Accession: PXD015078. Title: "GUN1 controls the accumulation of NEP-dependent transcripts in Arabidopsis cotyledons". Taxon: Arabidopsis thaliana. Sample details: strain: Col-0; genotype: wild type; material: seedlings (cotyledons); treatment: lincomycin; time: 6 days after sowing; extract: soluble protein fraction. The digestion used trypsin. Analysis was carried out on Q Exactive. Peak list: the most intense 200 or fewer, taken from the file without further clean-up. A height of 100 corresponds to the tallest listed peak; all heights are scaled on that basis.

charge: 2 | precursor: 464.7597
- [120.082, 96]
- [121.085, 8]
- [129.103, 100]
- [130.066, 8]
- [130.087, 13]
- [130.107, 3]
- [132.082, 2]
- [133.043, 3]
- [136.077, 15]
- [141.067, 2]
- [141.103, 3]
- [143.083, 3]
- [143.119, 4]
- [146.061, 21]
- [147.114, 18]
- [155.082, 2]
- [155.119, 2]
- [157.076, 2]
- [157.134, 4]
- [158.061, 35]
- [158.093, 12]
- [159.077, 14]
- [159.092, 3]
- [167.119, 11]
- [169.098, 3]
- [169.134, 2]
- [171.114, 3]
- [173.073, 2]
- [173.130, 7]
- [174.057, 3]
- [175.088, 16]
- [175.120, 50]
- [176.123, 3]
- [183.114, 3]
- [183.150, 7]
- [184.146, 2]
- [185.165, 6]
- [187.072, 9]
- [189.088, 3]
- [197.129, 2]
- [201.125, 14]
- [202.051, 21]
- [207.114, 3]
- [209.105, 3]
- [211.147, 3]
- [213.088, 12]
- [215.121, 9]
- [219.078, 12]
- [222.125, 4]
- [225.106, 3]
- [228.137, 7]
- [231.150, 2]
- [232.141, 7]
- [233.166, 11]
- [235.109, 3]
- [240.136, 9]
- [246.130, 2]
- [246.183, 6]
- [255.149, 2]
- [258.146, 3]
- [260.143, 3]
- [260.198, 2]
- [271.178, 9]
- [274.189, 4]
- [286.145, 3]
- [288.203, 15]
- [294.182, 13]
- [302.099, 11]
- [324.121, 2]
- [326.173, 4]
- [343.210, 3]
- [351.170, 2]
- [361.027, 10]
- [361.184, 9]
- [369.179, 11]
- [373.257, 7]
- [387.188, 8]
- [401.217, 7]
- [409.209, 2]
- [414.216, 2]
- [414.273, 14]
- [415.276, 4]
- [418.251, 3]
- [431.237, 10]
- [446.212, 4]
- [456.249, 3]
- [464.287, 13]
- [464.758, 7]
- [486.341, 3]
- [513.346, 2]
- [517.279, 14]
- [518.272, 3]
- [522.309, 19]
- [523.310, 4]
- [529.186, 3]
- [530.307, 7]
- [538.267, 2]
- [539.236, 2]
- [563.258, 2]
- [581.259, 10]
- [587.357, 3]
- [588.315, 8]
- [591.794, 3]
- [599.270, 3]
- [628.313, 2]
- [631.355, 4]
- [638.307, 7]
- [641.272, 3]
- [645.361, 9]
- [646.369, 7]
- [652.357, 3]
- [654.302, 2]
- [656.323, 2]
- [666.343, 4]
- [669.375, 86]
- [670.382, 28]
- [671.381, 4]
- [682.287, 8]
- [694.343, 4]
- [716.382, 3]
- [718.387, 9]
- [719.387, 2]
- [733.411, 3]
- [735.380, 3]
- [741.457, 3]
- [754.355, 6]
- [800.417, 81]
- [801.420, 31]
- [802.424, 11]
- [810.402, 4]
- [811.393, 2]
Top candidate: KMFSFLR 95%
PTMs: none | Elemental formula: C44H69N11O9S | Calculated monoisotopic mass: 927.5000 Da | Error: +5.2 ppm | Share of listed intensity explained: 38% | From protein: Anaerobic nitrite reductase AHB1 (AHB1, O24520)
Labelled peaks:
| m/z | ion |
|---|---|
| 120.082 | immonium F |
| 121.085 | immonium F iso1 |
| 158.093 | y1-NH3 |
| 175.120 | y1 |
| 176.123 | y1 iso1 |
| 260.143 | b2 |
| 271.178 | y2-NH3 |
| 288.203 | y2 |
| 418.251 | y3-NH3 |
| 456.249 | parent-NH3^2+ |
| 464.758 | parent^2+ |
| 522.309 | y4 |
| 523.310 | y4 iso1 |
| 652.357 | y5-NH3 |
| 669.375 | y5 |
| 670.382 | y5 iso1 |
| 671.381 | y5 iso2 |
| 800.417 | y6 |
| 801.420 | y6 iso1 |
| 802.424 | y6 iso2 |